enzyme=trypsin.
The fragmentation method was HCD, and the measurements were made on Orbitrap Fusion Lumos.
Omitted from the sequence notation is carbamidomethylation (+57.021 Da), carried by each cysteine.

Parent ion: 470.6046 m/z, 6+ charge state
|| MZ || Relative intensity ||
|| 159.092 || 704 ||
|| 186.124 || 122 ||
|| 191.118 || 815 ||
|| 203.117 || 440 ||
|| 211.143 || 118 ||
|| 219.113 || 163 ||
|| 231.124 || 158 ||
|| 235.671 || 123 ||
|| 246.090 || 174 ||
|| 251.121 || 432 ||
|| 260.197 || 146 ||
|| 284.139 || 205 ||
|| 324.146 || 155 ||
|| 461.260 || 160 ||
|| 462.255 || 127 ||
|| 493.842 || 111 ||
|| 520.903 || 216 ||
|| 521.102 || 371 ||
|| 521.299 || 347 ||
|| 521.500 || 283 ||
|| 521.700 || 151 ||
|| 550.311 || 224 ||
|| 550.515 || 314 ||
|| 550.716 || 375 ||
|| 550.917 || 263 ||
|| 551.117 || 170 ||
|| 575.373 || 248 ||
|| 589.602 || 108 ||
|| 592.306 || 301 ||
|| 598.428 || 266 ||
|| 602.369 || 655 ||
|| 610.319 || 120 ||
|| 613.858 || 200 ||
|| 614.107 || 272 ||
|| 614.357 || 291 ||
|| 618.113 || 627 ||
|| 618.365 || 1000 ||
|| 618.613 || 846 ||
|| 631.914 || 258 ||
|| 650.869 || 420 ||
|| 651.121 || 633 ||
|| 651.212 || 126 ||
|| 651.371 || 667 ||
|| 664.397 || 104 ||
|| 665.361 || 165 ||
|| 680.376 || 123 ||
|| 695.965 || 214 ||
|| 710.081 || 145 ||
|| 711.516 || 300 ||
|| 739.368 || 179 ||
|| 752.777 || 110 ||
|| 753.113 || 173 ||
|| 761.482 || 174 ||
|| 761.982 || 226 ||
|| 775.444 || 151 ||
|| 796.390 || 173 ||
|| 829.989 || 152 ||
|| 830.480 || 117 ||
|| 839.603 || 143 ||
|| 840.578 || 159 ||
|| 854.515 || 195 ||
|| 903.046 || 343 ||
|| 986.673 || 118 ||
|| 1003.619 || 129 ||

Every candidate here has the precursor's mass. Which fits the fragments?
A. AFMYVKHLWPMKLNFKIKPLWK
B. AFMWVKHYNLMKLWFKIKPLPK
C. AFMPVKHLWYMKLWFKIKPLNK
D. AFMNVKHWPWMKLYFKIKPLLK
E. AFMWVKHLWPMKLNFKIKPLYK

AFMNVKHWPWMKLYFKIKPLLK, option D.

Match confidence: 99%
Fragment ions: 159.092 (immonium W), 191.118 (a2), 219.113 (b2), 235.671 (y4^2), 260.197 (y2), 493.842 (y8^2), 575.373 (y9^2), 598.428 (y5), 602.369 (y14^3), 631.914 (y10^2), 664.397 (y15^3), 695.965 (y11^2), 710.081 (y16^3), 711.516 (y6), 752.777 (y17^3), 753.113 (y17^3 13C), 761.482 (y12^2), 761.982 (y12^2 13C), 839.603 (y7), 854.515 (y13^2), 903.046 (y14^2), 986.673 (y8)